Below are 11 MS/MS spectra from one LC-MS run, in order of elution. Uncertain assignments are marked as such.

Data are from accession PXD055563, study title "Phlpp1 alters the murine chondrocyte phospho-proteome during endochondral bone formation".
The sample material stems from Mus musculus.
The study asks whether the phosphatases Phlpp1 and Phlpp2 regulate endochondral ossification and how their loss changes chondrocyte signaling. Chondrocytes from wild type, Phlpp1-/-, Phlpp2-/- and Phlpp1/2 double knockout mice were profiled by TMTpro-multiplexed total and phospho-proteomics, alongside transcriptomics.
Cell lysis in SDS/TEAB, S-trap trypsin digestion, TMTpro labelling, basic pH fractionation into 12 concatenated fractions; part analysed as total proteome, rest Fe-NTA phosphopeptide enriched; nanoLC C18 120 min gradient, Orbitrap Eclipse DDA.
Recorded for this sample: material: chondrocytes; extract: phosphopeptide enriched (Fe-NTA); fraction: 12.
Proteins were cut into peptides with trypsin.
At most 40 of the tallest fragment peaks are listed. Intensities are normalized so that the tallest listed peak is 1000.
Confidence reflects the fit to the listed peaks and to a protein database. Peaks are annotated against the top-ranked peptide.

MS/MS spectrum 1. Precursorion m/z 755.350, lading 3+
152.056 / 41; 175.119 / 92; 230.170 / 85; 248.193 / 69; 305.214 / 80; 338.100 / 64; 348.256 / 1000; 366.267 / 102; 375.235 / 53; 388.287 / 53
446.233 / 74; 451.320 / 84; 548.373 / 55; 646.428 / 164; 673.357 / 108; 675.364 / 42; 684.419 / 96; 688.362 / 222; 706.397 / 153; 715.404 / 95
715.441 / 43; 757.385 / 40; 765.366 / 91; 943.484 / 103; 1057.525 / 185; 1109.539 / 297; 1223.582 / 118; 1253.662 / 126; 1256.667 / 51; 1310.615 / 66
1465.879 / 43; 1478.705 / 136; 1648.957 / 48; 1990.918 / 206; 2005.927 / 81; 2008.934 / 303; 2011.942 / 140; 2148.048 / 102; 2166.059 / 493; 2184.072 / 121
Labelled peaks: 175.119 is y1 +R, 375.235 is y3 +SL, 688.362 is y6 +PSE, 757.385 is y7-18, 943.484 is y9-18, 1057.525 is y10-18, 1478.705 is b11-98, 305.214 is intact tag
Potential peptides: {"[+304.2071]-ERESS[+79.9663]TN[+0.9840]NSVSPSESLR": 0.25, "[+304.2071]-ERESS[+79.9663]TNN[+0.9840]SVSPSESLR": 0.15, "[+304.2071]-ERESSTNNSVS[+79.9663]PSESLR picked at isotope +1": 0.15}

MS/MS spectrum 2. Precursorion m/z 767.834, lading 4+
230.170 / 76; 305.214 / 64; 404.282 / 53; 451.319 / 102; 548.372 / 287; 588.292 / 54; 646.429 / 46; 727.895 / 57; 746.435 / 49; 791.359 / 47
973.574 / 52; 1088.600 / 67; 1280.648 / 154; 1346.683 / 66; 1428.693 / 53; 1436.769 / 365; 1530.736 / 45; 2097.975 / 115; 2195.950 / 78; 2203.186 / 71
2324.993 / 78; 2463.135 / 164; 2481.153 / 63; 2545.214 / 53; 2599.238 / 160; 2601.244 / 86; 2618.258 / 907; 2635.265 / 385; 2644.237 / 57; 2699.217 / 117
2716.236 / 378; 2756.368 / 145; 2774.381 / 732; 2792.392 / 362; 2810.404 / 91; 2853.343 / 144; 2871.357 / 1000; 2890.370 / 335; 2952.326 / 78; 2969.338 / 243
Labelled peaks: 451.319 is y1 +K[+304.2071], 548.372 is y2 +P, 404.282 is b1 +[+304.2071]-V, 746.435 is y4-98, 973.574 is y6-98, 1088.600 is y7-98, 1346.683 is y9-98, 305.214 is intact tag
Potential peptides: {"[+304.2071]-VQS[+79.9663]QEETRS[+79.9663]DEEDRAS[+79.9663]EPK[+304.2071]": 0.50, "[+304.2071]-VQS[+79.9663]QEET[+79.9663]RSDEEDRAS[+79.9663]EPK[+304.2071]": 0.25, "[+304.2071]-VQSQEET[+79.9663]RS[+79.9663]DEEDRAS[+79.9663]EPK[+304.2071]": 0.05}
The site of the modification is ambiguous.

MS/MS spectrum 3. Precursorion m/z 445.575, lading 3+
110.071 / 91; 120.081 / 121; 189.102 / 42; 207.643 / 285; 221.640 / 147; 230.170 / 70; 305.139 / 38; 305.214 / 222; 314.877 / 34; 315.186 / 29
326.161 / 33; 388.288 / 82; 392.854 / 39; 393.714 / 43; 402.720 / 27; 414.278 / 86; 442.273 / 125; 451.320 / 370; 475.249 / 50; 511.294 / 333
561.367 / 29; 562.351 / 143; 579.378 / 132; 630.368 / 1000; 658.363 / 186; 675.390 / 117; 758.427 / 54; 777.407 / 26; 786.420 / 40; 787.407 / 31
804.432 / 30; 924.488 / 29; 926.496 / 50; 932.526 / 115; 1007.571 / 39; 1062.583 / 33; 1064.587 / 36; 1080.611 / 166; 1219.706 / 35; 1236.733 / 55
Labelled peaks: 475.249 is y5, 305.214 is intact tag
Potential peptides: {"[+304.2071]-EPETVGAQSI": 0.30}

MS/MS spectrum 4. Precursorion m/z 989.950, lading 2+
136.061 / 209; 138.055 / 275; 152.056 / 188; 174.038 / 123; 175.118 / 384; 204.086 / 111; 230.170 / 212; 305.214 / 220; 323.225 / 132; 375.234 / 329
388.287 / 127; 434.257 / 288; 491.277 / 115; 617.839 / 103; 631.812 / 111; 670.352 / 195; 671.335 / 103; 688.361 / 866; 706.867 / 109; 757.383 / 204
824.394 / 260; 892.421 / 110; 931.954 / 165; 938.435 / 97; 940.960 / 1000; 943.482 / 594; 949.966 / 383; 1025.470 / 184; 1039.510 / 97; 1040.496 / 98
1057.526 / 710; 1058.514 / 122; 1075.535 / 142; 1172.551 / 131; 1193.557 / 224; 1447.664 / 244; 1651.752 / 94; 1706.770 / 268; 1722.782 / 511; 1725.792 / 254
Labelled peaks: 175.118 is y1 +R, 375.234 is y3 +SL, 688.361 is y6 +PSE, 1075.535 is y10, 434.257 is b1 +[+304.2071]-E, 670.352 is y6-18, 671.335 is y6-17, 757.383 is y7-18, 943.482 is y9-18, 1057.526 is y10-18, 1058.514 is y10-17, 1172.551 is y11-18, 1447.664 is y14-98, 1193.557 is b9-98, 940.960 is precursor-98^2, 305.214 is intact tag
Potential peptides: {"[+304.2071]-ES[+79.9663]STN[+0.9840]NSVSPSESLR": 0.60}

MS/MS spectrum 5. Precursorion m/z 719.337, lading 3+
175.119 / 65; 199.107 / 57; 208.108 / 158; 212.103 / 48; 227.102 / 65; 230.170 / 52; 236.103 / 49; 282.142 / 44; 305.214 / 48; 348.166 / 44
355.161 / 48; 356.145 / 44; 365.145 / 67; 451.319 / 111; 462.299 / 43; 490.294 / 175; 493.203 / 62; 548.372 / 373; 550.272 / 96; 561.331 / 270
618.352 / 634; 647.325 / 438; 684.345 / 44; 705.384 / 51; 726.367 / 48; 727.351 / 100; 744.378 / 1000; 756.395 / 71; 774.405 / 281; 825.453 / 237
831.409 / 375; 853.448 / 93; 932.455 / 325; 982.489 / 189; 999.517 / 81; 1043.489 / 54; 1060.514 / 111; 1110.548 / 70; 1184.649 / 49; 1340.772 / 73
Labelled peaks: 175.119 is y1 +R, 490.294 is b3 +[+304.2071]-GGA, 561.331 is b4 +A, 618.352 is b5 +G, 705.384 is b6 +S, 208.108 is y3-17^2, 774.405 is b7-98, 462.299 is a3, 212.103 is int. PGG, 282.142 is int. SPP, 355.161 is int. PEQ, 305.214 is intact tag
Potential peptides: {"[+304.2071]-GGAAGSS[+79.9663]PEQTSPPGGAWR picked at isotope +2": 0.40, "[+304.2071]-GGAAGSSPEQTS[+79.9663]PPGGAWR picked at isotope +2": 0.30}
The site of the modification is ambiguous.

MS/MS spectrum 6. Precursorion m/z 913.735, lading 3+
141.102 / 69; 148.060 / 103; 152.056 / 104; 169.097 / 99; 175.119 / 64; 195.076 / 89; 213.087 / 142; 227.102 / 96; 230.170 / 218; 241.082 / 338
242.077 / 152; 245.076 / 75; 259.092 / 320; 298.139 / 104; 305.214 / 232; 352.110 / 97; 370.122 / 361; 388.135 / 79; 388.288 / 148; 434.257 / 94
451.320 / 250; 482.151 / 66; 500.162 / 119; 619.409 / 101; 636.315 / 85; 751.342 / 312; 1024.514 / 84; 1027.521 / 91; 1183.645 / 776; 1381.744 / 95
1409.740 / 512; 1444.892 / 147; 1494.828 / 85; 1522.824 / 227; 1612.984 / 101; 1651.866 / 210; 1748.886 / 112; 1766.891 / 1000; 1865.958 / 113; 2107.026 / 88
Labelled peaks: 148.060 is y1 +E, 434.257 is b1 +[+304.2071]-E, 636.315 is b3 +SD, 751.342 is b4 +D, 1183.645 is b5 +K[+304.2071], 1409.740 is b7 +PE, 1522.824 is b8 +I, 1651.866 is b9 +E, 1766.891 is b10 +D, 1865.958 is b11 +V, 259.092 is y2-18, 388.135 is y3-18, 1748.886 is b10-18, 2107.026 is b14-98, 1381.744 is a7, 1494.828 is a8, 227.102 is int. PE, 245.076 is int. ED, 305.214 is intact tag
Potential peptides: {"[+304.2071]-ESDDK[+304.2071]PEIEDVGS[+79.9663]DEEEE": 0.99}
PTMs: a TMTpro tag on the N-terminus, a TMTpro tag on K5 and phosphorylation on S13
Matched intensity: 61%

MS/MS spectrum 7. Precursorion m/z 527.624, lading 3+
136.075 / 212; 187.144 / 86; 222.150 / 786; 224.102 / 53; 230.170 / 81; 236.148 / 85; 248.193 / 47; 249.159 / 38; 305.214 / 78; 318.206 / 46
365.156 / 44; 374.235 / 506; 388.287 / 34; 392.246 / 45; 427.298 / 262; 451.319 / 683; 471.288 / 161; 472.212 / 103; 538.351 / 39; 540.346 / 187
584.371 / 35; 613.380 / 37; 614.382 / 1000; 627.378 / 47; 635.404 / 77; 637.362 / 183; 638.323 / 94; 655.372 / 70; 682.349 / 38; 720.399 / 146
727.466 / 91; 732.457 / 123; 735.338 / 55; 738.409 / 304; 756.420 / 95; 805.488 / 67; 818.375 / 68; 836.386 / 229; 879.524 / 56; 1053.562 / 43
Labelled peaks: 451.319 is y1 +K[+304.2071], 614.382 is y2 +Y, 727.466 is y3 +I, 472.212 is b1 +[+304.2071]-S[+79.9663], 471.288 is b2-98, 655.372 is b4-98, 735.338 is b4-18, 756.420 is b5-98, 836.386 is b5-18, 638.323 is a3, 136.075 is imm Y, 305.214 is intact tag
Potential peptides: {"[+304.2071]-S[+79.9663]PPSTIYK[+304.2071]": 0.99}
PTMs: a TMTpro tag on the N-terminus, phosphorylation on S1 and a TMTpro tag on K8
Matched intensity: 45%

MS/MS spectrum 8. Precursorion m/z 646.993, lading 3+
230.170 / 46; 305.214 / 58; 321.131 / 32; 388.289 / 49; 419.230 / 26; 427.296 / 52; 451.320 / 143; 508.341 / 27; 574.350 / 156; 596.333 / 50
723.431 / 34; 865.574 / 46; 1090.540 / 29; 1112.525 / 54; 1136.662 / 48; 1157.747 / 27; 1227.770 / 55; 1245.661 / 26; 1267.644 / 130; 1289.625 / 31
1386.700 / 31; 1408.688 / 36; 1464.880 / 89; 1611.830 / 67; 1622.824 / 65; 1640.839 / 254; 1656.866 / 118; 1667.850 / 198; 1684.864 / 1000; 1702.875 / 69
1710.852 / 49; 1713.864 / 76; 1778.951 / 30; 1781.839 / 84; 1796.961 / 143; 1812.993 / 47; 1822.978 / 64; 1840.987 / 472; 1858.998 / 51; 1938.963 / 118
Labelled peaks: 1289.625 is y11, 1938.963 is precursor, 305.214 is intact tag
Potential peptides: {"[+304.2071]-N[+0.9840]ETM[+15.9949]ATDSPRRPSR": 0.55, "[+304.2071]-PFQC[+57.0215]TFEGC[+57.0215]GK[+304.2071]": 0.05}

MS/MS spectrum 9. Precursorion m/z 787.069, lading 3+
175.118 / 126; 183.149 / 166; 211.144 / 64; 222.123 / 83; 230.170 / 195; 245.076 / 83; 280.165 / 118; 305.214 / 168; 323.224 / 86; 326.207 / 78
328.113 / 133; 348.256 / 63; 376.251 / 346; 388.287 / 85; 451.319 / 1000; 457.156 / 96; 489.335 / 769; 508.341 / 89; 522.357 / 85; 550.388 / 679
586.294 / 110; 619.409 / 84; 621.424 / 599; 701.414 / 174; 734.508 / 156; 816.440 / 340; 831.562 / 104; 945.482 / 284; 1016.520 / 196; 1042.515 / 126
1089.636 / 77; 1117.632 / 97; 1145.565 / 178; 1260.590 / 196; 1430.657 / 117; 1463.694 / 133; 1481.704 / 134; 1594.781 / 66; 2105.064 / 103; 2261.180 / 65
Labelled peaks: 451.319 is y1 +K[+304.2071], 550.388 is y2 +V, 621.424 is y3 +A, 734.508 is y4 +L, 831.562 is y5 +P, 376.251 is b1 +[+304.2071]-A, 489.335 is b2 +L, 701.414 is b4 +PD, 816.440 is b5 +D, 945.482 is b6 +E, 1016.520 is b7 +A, 1145.565 is b8 +E, 1260.590 is b9 +D, 1430.657 is b11-98, 348.256 is a1, 183.149 is int. LP-28, 211.144 is int. LP, 245.076 is int. DE, 328.113 is int. PDD, 457.156 is int. PDDE, 305.214 is intact tag
Potential peptides: {"[+304.2071]-ALPDDEAEDTS[+79.9663]PLAVK[+304.2071]": 0.90, "[+304.2071]-ALPDDEAEDT[+79.9663]SPLAVK[+304.2071]": 0.10}
The site of the modification is ambiguous.
PTMs: a TMTpro tag on the N-terminus, phosphorylation on S11 and a TMTpro tag on K16
Matched intensity: 75%

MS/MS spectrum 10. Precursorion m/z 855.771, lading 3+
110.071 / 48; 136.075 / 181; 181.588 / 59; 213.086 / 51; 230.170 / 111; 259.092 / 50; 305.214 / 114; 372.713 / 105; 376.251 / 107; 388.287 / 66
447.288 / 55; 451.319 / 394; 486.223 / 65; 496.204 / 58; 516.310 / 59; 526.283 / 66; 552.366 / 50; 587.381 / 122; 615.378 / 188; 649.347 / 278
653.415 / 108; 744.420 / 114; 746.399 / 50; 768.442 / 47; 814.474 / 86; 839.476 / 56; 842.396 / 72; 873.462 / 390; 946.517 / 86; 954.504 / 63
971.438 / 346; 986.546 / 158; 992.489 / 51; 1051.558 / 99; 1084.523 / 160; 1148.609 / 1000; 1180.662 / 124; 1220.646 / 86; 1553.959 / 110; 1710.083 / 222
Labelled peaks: 451.319 is y1 +K[+304.2071], 552.366 is y2 +T, 653.415 is y3 +T, 768.442 is y4 +D, 839.476 is y5 +A, 954.504 is y6 +D, 1051.558 is y7 +P, 526.283 is y7^2, 1148.609 is y8 +P, 376.251 is b1 +[+304.2071]-A, 971.438 is b6, 1084.523 is b7 +L, 213.086 is int. PD, 259.092 is int. EE, 496.204 is int. PPDAD, 136.075 is imm Y, 305.214 is intact tag
Potential peptides: {"[+304.2071]-AC[+47.9847]SVEELYAVPPDADTTK[+304.2071]": 0.85}
PTMs: a TMTpro tag on the N-terminus, trioxidation on C2 and a TMTpro tag on K18
Matched intensity: 52%

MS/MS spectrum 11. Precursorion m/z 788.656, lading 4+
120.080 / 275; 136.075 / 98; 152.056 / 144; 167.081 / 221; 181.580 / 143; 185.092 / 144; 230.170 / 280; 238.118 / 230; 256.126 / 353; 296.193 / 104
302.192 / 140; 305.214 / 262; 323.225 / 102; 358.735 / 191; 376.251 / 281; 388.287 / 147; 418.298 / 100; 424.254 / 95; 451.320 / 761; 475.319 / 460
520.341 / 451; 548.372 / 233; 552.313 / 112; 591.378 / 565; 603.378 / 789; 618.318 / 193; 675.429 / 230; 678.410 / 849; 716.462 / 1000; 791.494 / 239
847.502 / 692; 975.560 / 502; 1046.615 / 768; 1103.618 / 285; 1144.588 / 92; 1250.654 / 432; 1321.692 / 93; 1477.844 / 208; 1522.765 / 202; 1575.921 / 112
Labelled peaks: 451.320 is y1 +K[+304.2071], 618.318 is y2 +S[+79.9663], 1144.588 is y8, 376.251 is b1 +[+304.2071]-A, 475.319 is b2 +V, 603.378 is b3 +Q, 716.462 is b4 +L, 847.502 is b5 +M, 975.560 is b6 +Q, 1103.618 is b7 +Q, 1250.654 is b8 +M[+15.9949], 1321.692 is b9 +A, 1522.765 is b11 +NS, 520.341 is y2-98, 591.378 is y3-98, 296.193 is y3-98^2, 678.410 is y4-98, 791.494 is y5-98, 1046.615 is y8-98, 167.081 is int. PS-18, 185.092 is int. PS, 238.118 is int. PSA-18, 256.126 is int. PSA, 305.214 is intact tag
Potential peptides: {"[+304.2071]-AVQLMQQM[+15.9949]ANSN[+0.9840]GSILPSALSAS[+79.9663]K[+304.2071]": 0.85, "[+304.2071]-AVQLMQQM[+15.9949]AN[+0.9840]SNGSILPSALSAS[+79.9663]K[+304.2071]": 0.05}
PTMs: a TMTpro tag on the N-terminus, oxidation on M8, deamidation on N12, phosphorylation on S23 and a TMTpro tag on K24
Matched intensity: 79%